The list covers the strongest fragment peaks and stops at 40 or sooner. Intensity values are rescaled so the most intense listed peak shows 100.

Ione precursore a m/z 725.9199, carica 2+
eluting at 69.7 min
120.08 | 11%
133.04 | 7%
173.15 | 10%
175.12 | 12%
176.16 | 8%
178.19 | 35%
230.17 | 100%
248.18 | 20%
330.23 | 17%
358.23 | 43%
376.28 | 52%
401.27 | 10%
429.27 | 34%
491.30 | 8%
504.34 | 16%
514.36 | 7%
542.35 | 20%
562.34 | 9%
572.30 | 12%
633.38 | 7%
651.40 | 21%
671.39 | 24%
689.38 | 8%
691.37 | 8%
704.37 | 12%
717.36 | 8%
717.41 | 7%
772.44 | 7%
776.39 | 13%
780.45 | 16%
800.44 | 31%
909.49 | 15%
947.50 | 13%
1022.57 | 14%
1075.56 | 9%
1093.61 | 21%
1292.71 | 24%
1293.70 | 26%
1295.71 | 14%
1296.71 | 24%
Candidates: {"(+229.16)-QALEEFQK(+229.16)": "secure"}
Elemental formula: C60[13C]8H109N13[15N]2O19
Mass error: +1.3 ppm
Intensity explained: 65%
Protein: Complement component C8 beta chain (C8B, P07358)
Observed mass: 1449.825 Da
Stretches of unproven order: none
Fragment ions:
376.28 y1
504.34 y2
651.40 y3
780.45 y4
909.49 y5
1022.57 y6
1093.61 y7
358.23 b1
429.27 b2
542.35 b3
671.39 b4
800.44 b5
947.50 b6
1075.56 b7
330.23 a1
401.27 a2
514.36 a3
772.44 a5
717.41 parent-NH3 2+
120.08 immonium F
230.17 tag ion

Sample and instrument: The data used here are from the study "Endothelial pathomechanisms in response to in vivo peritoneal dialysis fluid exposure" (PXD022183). Sample: Homo sapiens. The proteins were cleaved with trypsin. The peptide ions were fragmented by HCD; the mass spectrometer was Q Exactive.